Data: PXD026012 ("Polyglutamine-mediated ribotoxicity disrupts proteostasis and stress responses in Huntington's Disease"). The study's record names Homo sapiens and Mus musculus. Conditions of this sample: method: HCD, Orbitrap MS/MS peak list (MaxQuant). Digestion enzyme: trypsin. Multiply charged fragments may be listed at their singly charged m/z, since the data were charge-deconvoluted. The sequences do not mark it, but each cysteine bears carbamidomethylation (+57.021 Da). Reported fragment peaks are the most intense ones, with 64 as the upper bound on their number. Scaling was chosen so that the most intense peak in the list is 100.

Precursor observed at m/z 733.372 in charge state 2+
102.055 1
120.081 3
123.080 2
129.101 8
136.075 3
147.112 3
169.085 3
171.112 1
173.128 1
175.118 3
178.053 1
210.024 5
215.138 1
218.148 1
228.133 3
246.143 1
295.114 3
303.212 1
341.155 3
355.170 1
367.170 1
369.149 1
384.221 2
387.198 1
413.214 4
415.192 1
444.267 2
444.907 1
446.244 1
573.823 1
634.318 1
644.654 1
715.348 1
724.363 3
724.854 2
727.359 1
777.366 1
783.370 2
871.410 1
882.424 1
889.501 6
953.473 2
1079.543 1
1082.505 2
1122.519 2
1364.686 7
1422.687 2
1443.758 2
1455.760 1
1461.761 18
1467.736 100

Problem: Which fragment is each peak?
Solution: 147.112 y1 +K; 218.148 y2 +A; 783.370 y7; 882.424 y8 +V; 953.473 y9 +A; 1082.505 y10 +E; 634.318 y12(2+) +GK; 1364.686 y13 +P; 384.221 b4; 129.101 y1-H2O; 171.112 a2; 228.133 a3; 724.363 precursor-H2O(2+); 724.854 precursor-NH3(2+); 102.055 imm E; 120.081 imm F

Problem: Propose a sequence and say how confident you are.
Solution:
* TPGKEAVAMESFAK - almost certain, 99%

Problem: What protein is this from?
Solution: T-complex protein 1 subunit beta (Cct2, P80314, Mus musculus), residues 428 to 441.

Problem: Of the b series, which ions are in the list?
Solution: b4.

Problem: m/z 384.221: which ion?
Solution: The peak at m/z 384.221 belongs to b4, i.e. the first 4 residues (TPGK), charge 1+.

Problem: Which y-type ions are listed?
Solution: y1, y2, y7, y8, y9, y10, y12 and y13.